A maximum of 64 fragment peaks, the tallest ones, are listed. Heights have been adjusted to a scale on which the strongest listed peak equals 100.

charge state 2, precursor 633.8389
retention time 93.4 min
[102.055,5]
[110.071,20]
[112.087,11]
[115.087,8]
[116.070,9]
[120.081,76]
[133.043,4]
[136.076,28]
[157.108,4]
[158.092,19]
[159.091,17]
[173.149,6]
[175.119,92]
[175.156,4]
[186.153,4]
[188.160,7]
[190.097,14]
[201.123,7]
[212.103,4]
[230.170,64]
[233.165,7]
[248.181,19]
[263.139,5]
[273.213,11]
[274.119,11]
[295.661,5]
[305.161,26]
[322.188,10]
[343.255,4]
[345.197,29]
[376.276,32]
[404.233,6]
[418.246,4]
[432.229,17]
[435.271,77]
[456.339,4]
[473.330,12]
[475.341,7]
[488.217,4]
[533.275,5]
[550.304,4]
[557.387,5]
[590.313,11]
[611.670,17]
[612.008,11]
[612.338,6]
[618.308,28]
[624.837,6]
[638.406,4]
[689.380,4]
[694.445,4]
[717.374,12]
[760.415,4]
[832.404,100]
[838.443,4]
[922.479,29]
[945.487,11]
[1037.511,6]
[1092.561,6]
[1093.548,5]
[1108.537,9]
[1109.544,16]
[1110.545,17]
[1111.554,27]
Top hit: (tmt)-DSWVDIFR (prob. 0.99)
Elemental formula: C56[13C]4H88N13[15N]O16
Source protein: Vitronectin (VTN, Q3ZBS7)
Position in protein: 307-314
Organism: Bos taurus
Observed mass: 1265.663 Da
Residues whose order the peaks leave open: none
Fragment ions:
* 175.119 = y1+
* 322.188 = y2+
* 435.271 = y3+
* 550.304 = y4+
* 922.479 = y7+
* 345.197 = b1+
* 432.229 = b2+
* 618.308 = b3+
* 717.374 = b4+
* 832.404 = b5+
* 945.487 = b6+
* 1092.561 = b7+
* 157.108 = y1-H2O+
* 158.092 = y1-NH3+
* 305.161 = y2-NH3+
* 418.246 = y3-NH3+
* 533.275 = y4-NH3+
* 404.233 = a2+
* 590.313 = a3+
* 689.380 = a4+
* 624.837 = prec-H2O++
* 274.119 = internal SW
* 488.217 = internal SWVD
* 112.087 = immonium R-NH3
* 120.081 = immonium F
* 159.091 = immonium W
* 230.170 = whole tag

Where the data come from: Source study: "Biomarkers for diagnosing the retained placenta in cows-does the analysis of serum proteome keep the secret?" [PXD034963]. The sample is from Bos taurus. The study asked whether the serum proteome of dairy cows reveals biomarkers of retained placenta. Serum collected 12-24 h after calving from 9 cows with retained placenta and 6 with physiologic puerperium was compared by TMT-labelled LC-MS/MS, with each run holding five samples plus a pooled internal standard. Recorded for this sample: material: serum; time: 12-24 h after calving; mixed groups: retained placenta and physiologic puerperium samples plus pooled internal standard. The protein sample was treated with trypsin for digestion. What were the spectra measured on? Q Exactive.